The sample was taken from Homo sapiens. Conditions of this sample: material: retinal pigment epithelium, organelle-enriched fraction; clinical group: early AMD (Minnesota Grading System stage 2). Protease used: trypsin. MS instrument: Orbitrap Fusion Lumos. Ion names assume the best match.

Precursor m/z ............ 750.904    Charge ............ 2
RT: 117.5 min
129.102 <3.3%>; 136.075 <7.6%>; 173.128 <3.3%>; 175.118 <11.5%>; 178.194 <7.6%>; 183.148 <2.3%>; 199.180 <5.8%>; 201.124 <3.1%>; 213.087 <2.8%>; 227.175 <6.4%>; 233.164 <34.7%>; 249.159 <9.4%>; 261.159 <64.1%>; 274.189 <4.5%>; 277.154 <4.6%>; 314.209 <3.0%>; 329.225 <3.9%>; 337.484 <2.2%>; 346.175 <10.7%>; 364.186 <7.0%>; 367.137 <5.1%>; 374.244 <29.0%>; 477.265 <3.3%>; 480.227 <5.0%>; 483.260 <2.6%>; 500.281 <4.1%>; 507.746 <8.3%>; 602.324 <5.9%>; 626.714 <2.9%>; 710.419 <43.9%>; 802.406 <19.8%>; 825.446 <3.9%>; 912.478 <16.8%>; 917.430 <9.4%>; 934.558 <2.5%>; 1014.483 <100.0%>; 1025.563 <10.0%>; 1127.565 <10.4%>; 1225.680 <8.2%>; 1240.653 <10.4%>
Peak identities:
1014.48,y9
261.16,b2
233.16,a2
374.24,b3
802.41,y7
175.12,y1
1240.65,y11
1127.57,y10
917.43,y8
507.75,y9²⁺
227.18,LL internal
602.32,y5
199.18,LL-CO internal
213.09,PD internal
Proposed sequence: FLLLPDAEAQLDR
Match probability: 0.99
Modified residues: none
Share of listed intensity explained: 64%
Bond coverage: 7 of 12
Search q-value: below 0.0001
Protein: Transmembrane protein 128 (TMEM128, Q5BJH2)
Taxon: Homo sapiens
Neutral mass: 1499.793 Da
Probably mixed in: LYSLLSDPIPEVR (2+), giving y2 274.19, b2 277.15, b3 364.19, y4 500.28, y6 710.42, y7 825.45, y8 912.48, y9 1025.56, y11 1225.68